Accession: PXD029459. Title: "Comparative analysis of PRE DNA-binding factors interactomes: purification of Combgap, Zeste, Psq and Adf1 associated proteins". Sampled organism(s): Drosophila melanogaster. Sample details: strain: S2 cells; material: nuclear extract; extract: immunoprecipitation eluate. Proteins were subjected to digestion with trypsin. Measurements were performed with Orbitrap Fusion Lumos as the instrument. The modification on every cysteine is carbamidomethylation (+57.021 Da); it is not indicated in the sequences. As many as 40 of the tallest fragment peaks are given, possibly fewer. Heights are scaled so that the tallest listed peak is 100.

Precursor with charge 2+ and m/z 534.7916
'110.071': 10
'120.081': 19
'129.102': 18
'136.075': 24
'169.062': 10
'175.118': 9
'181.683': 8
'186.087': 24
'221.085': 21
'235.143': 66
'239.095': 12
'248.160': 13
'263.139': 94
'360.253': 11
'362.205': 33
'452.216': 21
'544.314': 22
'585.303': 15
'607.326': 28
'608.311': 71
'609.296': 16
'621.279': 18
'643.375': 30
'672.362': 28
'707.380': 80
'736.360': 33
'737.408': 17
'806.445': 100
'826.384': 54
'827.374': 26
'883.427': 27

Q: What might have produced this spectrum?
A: VYVVGVGM(+15.99)TK
Assignment confidence: confident, 99%

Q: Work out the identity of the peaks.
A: y1-H2O = 129.102; imm(Y) = 136.075; a2 = 235.143; y2 = 248.160; b2 = 263.139; b3 = 362.205; y4 = 452.216; y6 = 608.311; y7-CH4SO = 643.375; y7 = 707.380; y8 = 806.445

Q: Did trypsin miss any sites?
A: None present.

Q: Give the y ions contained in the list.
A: y2, y4, y6, y7 and y8.

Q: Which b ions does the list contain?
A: b2 and b3.